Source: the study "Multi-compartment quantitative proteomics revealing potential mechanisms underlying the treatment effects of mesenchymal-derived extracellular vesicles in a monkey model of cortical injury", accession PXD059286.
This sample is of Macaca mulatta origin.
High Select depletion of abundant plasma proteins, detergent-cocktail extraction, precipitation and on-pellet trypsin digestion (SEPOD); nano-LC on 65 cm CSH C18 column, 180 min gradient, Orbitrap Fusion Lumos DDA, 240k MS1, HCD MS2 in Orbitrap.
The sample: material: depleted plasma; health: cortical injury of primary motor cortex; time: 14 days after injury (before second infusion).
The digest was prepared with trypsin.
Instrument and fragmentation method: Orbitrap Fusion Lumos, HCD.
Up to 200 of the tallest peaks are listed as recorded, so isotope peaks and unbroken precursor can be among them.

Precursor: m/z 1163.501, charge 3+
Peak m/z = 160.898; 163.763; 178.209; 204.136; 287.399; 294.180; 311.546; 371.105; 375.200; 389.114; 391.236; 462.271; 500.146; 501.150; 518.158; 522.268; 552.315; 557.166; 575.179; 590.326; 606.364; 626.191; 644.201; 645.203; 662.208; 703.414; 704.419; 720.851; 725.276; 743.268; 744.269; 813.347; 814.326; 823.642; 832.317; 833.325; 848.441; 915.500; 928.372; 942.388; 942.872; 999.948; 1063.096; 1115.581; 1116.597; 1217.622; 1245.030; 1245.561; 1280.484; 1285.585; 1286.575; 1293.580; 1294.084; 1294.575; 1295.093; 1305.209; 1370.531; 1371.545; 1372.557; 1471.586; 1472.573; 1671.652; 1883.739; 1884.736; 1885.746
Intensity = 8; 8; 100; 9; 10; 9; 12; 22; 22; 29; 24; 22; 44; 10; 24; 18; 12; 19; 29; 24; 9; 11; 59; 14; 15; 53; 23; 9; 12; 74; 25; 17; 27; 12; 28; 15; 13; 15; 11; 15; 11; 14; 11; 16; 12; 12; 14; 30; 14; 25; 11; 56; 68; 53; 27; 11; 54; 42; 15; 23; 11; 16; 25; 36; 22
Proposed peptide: C[+39.9949]SGTEGSVAAPPPVAQLPDAETPSEEDC[+57.0215]MFGNGK
Probability correct: 0.35
Not ruled out: none
Ions assigned: 204.136 = y2 | 375.200 = y4 | 522.268 = y5 | 813.347 = y7 | 928.372 = y8 | 1370.531 = y12 | 1471.586 = y13 | 1671.652 = y15 | 1883.739 = y17 | 942.388 = y17++ | 389.114 = b4 | 518.158 = b5 | 575.179 = b6 | 662.208 = b7 | 832.317 = b9 | 1293.580 = b14 | 371.105 = b4-H2O | 500.146 = b5-H2O | 557.166 = b6-H2O | 644.201 = b7-H2O | 743.268 = b8-H2O | 294.180 = int. PPV | 391.236 = int. PPPV | 462.271 = int. PPPVA | 606.364 = int. PPVAQL | 501.150 = b5-H2O M+1 | 645.203 = b7-H2O M+1 | 744.269 = b8-H2O M+1 | 833.325 = b9 M+1 | 1294.575 = b14 M+1 | 1371.545 = y12 M+1 | 1372.557 = y12 M+2 | 1884.736 = y17 M+1 | 1885.746 = y17 M+2